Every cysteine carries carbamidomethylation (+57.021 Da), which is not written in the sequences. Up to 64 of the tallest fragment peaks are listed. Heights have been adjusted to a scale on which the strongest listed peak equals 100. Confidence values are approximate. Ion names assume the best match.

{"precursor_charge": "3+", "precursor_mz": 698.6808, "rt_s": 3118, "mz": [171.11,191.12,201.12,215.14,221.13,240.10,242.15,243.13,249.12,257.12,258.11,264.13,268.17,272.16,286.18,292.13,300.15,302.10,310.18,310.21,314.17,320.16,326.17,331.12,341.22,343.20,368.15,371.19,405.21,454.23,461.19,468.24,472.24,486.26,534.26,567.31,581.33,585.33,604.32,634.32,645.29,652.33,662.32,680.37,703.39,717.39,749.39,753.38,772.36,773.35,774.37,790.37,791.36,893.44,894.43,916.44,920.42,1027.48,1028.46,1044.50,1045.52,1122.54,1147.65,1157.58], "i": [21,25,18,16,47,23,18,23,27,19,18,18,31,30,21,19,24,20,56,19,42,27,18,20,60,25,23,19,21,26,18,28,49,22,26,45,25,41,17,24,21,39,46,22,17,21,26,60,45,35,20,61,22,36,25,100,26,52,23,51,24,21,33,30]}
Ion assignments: 310.18 is y2, 652.33 is y5, 753.38 is y6, 916.44 is y7, 1044.50 is y8, 1157.58 is y9, 292.13 is b2, 405.21 is b3, 534.26 is b4, 662.32 is b5, 790.37 is b6, 634.32 is y5-H2O, 1027.48 is y8-NH3, 893.44 is y14-NH3++, 645.29 is b5-NH3, 772.36 is b6-H2O, 773.35 is b6-NH3, 920.42 is b7-NH3, 264.13 is a2, 331.12 is TDN internal, 371.19 is LEQ internal
Leading candidate: QYLEQQFLQYTDNLYK [very likely, 90%]
PTMs: none | Backbone bonds with an ion: 11 of 15 | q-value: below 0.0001 | From protein: Nucleoporin NIC96 (NIC96, P34077) | Species: Saccharomyces cerevisiae | Observed mass: 2093.021 Da

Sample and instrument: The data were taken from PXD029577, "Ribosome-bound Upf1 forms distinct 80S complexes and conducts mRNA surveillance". The sample material stems from Saccharomyces cerevisiae. The peptides result from digestion with trypsin.